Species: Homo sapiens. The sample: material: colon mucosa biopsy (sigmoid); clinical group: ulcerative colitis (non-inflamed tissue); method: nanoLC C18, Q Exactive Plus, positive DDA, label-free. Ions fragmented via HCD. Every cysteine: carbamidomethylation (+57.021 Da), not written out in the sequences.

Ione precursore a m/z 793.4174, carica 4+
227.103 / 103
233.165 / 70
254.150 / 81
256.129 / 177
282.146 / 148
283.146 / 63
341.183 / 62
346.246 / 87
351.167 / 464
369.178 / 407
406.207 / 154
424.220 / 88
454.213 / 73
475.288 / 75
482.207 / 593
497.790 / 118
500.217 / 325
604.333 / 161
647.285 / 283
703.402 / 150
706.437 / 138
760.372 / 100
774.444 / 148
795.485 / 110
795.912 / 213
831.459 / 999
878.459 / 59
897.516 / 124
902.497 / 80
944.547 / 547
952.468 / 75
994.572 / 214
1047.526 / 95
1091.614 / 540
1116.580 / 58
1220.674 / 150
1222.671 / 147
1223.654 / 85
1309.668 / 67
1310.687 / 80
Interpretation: [+42.0106]-WDPNVLYGPLHTKQAVSMFLGAVEEAKK (0.90)
Modified residues: acetylation on the N-terminus
Elemental formula: C146H224N36O41S
Matched intensity: 38%
Bond coverage: 8 of 27
From protein: Alpha-aminoadipic semialdehyde dehydrogenase (ALDH7A1, P49419)
Location: 363-390
Measured neutral mass: 3169.640 Da
Identified fragments: y3 at 346.246; y4 at 475.288; y5 at 604.333; y6 at 703.402; y7 at 774.444; y15-17^2 at 795.912; y8 at 831.459; y9 at 944.547; y10 at 1091.614